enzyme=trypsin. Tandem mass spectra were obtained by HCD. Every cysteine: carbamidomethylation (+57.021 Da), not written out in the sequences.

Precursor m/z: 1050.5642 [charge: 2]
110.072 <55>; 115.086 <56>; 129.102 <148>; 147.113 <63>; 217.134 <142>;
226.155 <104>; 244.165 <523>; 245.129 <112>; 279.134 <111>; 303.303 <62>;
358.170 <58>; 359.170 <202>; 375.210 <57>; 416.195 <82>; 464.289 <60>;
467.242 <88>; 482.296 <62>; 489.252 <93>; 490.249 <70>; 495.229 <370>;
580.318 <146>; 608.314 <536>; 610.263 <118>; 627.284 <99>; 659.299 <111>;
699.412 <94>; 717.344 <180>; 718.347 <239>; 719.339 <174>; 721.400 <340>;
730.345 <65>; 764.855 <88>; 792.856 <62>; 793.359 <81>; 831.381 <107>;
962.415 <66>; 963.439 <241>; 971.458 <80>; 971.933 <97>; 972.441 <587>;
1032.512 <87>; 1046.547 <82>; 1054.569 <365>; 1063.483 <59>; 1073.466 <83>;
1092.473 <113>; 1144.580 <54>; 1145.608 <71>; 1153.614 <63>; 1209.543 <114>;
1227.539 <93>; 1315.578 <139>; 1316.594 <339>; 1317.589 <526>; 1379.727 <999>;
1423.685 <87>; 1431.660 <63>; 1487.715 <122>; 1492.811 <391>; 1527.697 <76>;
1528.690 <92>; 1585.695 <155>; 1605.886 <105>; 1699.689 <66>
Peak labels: 1054.569 y9+; 1153.614 y10+; 1379.727 y12+; 1492.811 y13+; 1605.886 y14+; 358.170 b3+; 495.229 b4+; 608.314 b5+; 721.400 b6+; 1046.547 b9+; 580.318 a5+; 359.170 NFP internal; 110.072 Imm-H
Candidates, best first:
* TQQHILPEVPPVENFPVR, strong
PTMs: none
Molecular formula: C96H150N26O27
Share of listed intensity explained: 36%
Bond coverage: 6 of 17
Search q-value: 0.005
Neutral mass: 2099.114 Da
Residues whose order the peaks leave open: T1-Q3, P7-E8, P10-R18